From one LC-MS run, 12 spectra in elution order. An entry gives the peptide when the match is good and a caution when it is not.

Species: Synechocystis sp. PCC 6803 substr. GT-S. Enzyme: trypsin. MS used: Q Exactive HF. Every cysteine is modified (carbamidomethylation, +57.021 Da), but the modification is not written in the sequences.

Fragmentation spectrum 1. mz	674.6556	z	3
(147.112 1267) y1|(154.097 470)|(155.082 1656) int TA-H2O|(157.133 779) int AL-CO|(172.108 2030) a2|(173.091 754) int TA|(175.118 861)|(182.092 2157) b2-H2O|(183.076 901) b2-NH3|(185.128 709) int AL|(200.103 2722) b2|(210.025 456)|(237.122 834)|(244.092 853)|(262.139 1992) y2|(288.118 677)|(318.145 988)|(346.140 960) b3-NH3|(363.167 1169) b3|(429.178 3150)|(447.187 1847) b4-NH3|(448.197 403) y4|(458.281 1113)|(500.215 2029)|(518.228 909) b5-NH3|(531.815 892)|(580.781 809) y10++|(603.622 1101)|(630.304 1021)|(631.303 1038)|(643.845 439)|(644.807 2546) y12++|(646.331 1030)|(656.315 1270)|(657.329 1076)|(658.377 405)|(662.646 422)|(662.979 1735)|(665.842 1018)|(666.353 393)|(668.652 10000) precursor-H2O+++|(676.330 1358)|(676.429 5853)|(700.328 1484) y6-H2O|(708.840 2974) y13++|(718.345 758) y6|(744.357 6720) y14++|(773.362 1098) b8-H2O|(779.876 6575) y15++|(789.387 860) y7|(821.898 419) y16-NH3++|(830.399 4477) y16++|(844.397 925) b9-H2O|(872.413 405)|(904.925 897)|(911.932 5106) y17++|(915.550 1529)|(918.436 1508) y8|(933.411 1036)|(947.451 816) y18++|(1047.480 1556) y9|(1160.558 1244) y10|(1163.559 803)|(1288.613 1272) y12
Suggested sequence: QAYTAAQGALEEANRGEDK
Confidence: 99%
Competing matches: none close
Modifications: none | Protein match: ATP synthase epsilon chain (atpC, P26533) | Organism: Synechocystis sp. | Residues whose order the peaks leave open: G8-A9, N14-R15, G16-E17

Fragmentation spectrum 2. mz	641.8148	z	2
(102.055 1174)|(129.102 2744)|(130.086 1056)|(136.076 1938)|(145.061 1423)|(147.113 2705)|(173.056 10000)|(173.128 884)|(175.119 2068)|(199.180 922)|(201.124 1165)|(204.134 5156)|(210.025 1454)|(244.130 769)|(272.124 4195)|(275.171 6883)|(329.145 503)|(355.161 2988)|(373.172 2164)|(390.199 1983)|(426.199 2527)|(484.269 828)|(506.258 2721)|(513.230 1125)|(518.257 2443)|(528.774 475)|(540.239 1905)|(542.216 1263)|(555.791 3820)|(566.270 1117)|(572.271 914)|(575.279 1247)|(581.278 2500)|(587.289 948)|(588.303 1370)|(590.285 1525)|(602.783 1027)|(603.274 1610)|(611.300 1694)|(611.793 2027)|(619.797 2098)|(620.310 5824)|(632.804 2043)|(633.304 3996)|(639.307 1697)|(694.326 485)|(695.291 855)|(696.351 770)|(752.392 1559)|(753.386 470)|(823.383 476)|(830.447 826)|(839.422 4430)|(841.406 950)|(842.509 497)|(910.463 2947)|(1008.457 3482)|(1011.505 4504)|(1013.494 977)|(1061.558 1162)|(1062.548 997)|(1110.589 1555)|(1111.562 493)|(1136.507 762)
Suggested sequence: unassigned

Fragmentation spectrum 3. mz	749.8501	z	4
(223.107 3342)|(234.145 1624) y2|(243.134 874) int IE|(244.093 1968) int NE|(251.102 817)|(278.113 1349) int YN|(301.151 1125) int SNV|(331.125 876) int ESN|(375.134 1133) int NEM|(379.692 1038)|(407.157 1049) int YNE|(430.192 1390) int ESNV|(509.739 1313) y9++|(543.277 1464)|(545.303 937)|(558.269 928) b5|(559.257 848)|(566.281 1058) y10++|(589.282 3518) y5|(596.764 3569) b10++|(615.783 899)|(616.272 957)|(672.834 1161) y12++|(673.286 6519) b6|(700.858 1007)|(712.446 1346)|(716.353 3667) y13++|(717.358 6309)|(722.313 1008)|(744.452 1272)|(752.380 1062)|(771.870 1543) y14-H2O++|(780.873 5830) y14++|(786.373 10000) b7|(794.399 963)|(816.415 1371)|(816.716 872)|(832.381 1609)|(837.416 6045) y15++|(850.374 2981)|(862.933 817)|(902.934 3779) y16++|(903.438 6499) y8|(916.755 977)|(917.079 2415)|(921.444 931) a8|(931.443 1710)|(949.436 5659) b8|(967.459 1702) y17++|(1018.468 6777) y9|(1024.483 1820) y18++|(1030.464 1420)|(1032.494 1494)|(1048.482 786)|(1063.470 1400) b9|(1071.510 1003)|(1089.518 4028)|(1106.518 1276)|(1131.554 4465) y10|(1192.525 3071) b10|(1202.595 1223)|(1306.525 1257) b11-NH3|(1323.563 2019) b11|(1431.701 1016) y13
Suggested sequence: TREGNDLYNEMIESNVIN[+0.9840]ADKPEESK
Confidence: 99%
Competing matches: none close
Modifications: deamidation on N18 | Protein match: ATP synthase subunit beta (atpD, P26527) | Organism: Synechocystis sp. | Residues whose order the peaks leave open: T1-N5, N15-V16, A19-K21, P22-E24, S25-K26

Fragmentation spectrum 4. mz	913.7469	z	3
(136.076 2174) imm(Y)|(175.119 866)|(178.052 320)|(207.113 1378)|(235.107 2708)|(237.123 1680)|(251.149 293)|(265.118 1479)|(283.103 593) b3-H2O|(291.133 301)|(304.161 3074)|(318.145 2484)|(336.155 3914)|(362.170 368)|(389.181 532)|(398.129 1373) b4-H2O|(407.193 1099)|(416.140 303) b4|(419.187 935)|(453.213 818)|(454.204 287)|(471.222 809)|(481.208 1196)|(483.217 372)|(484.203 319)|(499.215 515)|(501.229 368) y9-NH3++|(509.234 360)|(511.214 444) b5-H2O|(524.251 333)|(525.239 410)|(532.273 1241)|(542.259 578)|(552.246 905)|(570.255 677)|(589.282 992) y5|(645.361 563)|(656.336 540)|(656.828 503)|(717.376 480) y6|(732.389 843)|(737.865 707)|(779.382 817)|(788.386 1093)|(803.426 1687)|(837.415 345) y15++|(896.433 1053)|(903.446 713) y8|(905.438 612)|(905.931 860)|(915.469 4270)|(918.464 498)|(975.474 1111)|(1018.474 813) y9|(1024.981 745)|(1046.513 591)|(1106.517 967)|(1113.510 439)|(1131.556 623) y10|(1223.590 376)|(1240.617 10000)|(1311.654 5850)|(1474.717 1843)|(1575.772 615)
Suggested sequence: EGNDLYNEMIESNVIN[+0.9840]ADKPEESK
Confidence: 90%
Competing matches: none close
Modifications: deamidation on N16 | Protein match: ATP synthase subunit beta (atpD, P26527) | Organism: Synechocystis sp. | Residues whose order the peaks leave open: E1-D4, L5-M9, I10-V14, A17-D18, P20-K24

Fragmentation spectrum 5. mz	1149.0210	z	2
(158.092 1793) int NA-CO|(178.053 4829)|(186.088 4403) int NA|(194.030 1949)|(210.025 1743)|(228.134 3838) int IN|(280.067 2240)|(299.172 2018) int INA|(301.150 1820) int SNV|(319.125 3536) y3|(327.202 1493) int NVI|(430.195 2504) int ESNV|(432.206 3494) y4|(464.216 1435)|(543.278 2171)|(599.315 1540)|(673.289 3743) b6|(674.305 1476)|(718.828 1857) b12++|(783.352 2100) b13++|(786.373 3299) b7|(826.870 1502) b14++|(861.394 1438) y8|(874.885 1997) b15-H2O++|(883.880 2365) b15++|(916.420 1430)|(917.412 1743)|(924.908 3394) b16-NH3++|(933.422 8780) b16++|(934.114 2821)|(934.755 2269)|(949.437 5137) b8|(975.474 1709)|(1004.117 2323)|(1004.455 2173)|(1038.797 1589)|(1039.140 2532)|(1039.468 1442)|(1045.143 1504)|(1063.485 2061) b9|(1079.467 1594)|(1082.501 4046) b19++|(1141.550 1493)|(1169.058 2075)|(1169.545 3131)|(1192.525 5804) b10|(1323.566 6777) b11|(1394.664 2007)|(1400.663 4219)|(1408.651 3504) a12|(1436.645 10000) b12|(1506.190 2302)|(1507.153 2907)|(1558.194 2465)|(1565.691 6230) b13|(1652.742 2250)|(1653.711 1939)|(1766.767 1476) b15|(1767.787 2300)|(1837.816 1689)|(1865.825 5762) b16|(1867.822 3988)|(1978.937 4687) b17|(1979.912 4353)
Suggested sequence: TREGNDLYNEMIESNVINAD
Confidence: 99%
Competing matches: none close
Modifications: none | Protein match: ATP synthase subunit beta (atpD, P26527) | Organism: Synechocystis sp. | Residues whose order the peaks leave open: T1-D6, N18-A19

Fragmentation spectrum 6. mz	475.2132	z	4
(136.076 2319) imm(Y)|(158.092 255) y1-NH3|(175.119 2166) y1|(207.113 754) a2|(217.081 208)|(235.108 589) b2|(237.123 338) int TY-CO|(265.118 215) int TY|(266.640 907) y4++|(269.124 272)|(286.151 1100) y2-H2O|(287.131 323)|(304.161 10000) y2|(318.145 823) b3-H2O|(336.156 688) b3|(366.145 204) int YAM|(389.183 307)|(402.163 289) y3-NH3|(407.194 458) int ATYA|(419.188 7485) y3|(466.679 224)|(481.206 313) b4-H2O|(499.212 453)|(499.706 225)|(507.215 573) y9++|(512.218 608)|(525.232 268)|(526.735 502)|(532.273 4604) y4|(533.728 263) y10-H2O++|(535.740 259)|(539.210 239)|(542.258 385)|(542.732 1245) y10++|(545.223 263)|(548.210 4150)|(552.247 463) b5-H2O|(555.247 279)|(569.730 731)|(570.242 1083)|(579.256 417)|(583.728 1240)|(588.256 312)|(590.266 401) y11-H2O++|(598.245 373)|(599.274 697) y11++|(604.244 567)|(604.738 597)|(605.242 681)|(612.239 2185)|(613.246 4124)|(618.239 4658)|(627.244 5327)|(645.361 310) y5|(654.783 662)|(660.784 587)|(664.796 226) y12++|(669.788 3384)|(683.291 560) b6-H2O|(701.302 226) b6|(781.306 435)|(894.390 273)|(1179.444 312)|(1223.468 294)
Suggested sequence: YATYAMLAGDASILDER plus a calcium ion in place of two protons (+37.947 Da), site not determined
Confidence: 90%
Competing matches: none close
Protein match: Allophycocyanin beta chain (apcB, Q01952) | Organism: Synechocystis sp.

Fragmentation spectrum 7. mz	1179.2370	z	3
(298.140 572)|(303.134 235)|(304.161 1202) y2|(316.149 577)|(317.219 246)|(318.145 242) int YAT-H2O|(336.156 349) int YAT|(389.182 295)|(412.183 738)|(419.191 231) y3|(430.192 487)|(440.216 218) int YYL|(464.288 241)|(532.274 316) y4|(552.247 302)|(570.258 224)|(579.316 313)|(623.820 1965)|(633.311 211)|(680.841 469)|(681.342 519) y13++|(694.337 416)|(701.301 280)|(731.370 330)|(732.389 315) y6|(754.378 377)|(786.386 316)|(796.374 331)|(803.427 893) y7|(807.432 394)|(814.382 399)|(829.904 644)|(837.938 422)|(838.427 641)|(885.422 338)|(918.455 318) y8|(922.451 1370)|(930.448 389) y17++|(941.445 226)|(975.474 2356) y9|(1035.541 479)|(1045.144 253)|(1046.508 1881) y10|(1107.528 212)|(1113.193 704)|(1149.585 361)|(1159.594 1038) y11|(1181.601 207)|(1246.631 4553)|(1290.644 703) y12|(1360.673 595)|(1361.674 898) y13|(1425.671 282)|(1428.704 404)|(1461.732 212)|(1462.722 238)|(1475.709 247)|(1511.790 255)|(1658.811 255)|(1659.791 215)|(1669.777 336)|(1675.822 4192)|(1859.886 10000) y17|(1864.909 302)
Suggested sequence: YAACIRDLDYYLRYATYAMLAGDASILDER as its M+3 isotope
Confidence: 90%
Competing matches: none close
Modifications: only the fixed ones | Protein match: Allophycocyanin beta chain (apcB, Q01952) | Organism: Synechocystis sp. | Residues whose order the peaks leave open: Y1-R13, Y14-Y17, S25-I26, E29-R30

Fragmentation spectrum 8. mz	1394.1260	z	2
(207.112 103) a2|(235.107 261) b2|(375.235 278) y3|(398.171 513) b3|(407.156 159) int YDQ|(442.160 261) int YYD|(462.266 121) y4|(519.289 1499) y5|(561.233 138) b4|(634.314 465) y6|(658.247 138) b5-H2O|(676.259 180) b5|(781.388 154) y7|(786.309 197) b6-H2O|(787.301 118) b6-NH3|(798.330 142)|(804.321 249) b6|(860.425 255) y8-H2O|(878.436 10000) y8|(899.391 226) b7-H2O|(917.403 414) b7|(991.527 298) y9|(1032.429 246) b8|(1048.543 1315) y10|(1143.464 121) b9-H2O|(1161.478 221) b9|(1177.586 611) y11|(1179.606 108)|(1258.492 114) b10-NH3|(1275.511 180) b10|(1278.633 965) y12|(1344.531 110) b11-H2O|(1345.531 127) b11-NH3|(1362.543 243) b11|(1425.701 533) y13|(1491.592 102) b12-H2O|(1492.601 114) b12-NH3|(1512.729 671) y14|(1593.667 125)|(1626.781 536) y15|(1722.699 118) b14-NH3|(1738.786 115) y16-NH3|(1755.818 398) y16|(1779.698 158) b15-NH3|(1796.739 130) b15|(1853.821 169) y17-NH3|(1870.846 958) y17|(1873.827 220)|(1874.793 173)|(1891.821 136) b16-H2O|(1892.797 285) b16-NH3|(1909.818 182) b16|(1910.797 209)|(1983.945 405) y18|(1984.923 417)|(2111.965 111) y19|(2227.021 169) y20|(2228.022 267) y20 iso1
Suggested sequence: SFYYDQLDENSFTEGIPFDGSSIR
Confidence: 99%
Competing matches: none close
Modifications: none | Protein match: Glutamine synthetase (glnA, P77961) | Organism: Synechocystis sp. | Residues whose order the peaks leave open: S1-F2, S22-R24

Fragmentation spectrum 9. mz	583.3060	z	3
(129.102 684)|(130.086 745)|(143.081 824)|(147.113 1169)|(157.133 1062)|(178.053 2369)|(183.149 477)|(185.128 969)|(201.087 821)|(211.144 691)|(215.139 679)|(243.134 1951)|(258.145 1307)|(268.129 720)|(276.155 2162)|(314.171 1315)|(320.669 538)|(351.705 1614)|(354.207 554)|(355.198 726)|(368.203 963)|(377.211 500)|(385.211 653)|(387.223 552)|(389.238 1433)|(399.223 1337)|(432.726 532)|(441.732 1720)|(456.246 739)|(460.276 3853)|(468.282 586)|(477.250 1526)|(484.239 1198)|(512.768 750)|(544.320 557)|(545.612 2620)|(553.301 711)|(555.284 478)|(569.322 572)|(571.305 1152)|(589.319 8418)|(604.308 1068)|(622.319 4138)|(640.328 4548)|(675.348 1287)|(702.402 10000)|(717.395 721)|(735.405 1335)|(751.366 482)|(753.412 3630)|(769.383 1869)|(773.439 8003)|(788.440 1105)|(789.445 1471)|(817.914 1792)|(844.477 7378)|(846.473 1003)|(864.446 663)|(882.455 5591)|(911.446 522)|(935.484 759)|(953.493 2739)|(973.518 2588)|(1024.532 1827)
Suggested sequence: no peptide assigned

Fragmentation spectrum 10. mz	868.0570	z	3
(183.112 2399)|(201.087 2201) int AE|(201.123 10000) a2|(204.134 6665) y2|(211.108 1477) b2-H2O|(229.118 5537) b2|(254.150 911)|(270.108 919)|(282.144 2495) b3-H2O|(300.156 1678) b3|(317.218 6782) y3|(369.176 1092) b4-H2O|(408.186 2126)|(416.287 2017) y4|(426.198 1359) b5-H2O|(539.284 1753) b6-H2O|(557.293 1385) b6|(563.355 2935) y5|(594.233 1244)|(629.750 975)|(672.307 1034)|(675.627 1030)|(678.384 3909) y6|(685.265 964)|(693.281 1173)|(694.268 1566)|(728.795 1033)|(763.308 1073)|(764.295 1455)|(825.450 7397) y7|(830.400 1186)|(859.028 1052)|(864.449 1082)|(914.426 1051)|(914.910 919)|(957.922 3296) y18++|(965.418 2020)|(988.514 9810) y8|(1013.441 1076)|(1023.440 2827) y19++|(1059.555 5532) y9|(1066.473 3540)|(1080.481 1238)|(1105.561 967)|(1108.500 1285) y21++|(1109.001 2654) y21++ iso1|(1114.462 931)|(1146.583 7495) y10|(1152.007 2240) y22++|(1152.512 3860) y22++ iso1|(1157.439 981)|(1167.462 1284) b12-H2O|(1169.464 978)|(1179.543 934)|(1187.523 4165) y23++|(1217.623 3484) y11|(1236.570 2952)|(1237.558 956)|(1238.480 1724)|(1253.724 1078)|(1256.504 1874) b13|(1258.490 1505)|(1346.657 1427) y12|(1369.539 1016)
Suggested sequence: EVASGLMSSDDAAEASAYFDFVIGK, carrying a sodium ion in place of a proton (+21.982 Da) at an undetermined site
Confidence: 90%
Competing matches: none close
Protein match: Allophycocyanin alpha chain (apcA, Q01951) | Organism: Synechocystis sp.

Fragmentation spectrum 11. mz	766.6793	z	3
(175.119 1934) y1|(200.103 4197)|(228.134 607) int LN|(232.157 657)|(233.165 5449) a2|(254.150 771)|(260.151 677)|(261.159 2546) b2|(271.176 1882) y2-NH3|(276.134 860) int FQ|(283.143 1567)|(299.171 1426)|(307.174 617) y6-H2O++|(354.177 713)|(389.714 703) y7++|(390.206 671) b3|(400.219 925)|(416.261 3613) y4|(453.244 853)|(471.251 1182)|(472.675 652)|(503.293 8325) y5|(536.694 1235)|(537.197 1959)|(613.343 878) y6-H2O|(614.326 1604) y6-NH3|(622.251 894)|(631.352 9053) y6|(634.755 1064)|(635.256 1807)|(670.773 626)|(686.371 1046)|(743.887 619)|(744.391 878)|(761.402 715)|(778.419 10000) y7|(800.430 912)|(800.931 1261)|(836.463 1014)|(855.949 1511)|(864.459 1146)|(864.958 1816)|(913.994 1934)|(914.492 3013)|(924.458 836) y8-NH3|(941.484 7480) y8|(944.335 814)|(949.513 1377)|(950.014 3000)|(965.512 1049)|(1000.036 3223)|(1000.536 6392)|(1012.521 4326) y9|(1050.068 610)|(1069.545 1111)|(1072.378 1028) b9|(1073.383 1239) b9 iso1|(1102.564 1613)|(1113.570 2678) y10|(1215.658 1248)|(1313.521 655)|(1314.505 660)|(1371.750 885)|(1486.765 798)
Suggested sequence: FLEGSELNELTAYFQSGALR, carrying an iron(III) ion in place of three protons (+52.911 Da) at an undetermined site
Confidence: 90%
Competing matches: none close
Protein match: Phycobiliprotein ApcE (apcE, Q55544) | Organism: Synechocystis sp.

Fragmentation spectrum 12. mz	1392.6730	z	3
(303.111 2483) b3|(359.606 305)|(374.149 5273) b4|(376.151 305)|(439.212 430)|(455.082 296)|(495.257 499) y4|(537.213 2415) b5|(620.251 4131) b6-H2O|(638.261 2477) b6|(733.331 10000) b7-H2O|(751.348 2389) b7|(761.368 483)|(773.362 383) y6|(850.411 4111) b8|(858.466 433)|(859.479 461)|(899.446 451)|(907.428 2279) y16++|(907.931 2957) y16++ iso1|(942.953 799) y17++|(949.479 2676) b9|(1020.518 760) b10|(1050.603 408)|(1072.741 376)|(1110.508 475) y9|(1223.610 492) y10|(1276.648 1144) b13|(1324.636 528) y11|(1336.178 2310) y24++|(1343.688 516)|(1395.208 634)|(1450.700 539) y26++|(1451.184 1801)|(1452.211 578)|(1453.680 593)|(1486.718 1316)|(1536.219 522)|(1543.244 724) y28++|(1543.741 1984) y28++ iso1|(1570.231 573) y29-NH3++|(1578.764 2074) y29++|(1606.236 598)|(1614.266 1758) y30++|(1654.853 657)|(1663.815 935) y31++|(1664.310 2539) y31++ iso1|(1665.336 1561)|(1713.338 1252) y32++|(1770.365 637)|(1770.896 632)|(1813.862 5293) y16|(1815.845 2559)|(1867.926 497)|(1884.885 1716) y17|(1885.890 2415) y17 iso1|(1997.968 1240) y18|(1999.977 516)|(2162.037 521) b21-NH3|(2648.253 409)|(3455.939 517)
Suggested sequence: [+43.0058]-GAMAYTIVVAANANDPATLQYLAPYTGATLAEHFMYQGK
Confidence: 90%
Competing matches: none close
Modifications: carbamylation on the N-terminus | Protein match: ATP synthase subunit alpha (atpA, P27179) | Organism: Synechocystis sp. | Residues whose order the peaks leave open: G1-M3, N12-A13, N14-D15, P16-Y21, P24-A28, A31-H33, F34-M35, Y36-K39